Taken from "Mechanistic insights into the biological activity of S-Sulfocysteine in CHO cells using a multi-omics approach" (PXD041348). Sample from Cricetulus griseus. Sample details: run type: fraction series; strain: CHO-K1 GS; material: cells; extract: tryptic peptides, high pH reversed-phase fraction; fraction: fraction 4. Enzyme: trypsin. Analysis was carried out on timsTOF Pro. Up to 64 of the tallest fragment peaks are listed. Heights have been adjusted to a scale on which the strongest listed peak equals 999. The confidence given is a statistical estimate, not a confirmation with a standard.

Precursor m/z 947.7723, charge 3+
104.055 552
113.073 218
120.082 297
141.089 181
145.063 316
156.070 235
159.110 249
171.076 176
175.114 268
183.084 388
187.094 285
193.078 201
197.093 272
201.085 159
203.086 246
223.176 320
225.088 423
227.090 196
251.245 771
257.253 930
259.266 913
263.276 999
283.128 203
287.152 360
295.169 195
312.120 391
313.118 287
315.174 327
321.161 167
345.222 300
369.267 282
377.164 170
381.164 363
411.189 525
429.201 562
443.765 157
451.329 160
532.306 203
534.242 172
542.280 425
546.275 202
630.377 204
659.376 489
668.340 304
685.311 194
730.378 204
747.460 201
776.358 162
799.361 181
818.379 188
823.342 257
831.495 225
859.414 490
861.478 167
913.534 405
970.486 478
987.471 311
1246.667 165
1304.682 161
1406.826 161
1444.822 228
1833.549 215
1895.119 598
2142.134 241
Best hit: [Acetyl]-P[Oxidation]SSVLGSMMMASTSSAASLQEALENAGR [low, 60%]
Measured neutral mass: 2840.295 Da
Peak annotations: 104.06 is imm M; 175.11 is y1; 225.09 is b2-H2O; 312.12 is b3-H2O; 411.19 is b4-H2O; 429.20 is b4; 542.28 is b5; 730.38 is y7; 799.36 is b8-H2O; 859.41 is y8; 987.47 is y9